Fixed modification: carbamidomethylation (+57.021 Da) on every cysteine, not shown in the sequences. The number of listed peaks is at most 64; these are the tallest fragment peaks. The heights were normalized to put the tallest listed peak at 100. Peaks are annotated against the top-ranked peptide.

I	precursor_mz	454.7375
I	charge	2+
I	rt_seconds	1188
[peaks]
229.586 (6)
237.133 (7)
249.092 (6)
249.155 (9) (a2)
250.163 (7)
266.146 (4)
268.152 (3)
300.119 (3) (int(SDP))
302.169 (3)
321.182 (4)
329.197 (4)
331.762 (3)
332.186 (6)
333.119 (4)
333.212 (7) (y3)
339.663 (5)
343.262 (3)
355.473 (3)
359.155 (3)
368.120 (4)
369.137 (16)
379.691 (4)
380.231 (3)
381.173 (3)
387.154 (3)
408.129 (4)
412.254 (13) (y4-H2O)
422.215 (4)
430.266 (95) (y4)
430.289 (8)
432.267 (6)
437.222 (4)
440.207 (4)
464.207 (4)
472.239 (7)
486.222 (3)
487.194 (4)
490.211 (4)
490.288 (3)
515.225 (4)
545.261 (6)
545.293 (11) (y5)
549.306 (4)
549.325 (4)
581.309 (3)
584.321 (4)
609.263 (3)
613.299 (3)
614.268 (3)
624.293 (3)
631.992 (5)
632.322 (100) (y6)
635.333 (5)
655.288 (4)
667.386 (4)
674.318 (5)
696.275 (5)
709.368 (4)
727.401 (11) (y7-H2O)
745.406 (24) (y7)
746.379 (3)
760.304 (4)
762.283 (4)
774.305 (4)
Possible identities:
- YLSDPSVK (near certain)
Modified residues: none
Monoisotopic mass: 907.4651 Da
Precursor error: -5.1 ppm
Backbone bonds with an ion: 5 of 7
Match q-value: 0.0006
Protein match: Beta-lactamase family protein (CCNA_03294, A0A0H3CB89)
Protein positions: 259-266
Measured neutral mass: 907.460 Da
Order not fixed by the main ion series: S6-K8

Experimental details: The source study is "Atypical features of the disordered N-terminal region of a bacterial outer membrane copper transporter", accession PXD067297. Taxon: Caulobacter vibrioides NA1000. Experimental condition: strain: NA1000; medium: PYE. The protease here was trypsin. Mass spectrometer: timsTOF Pro.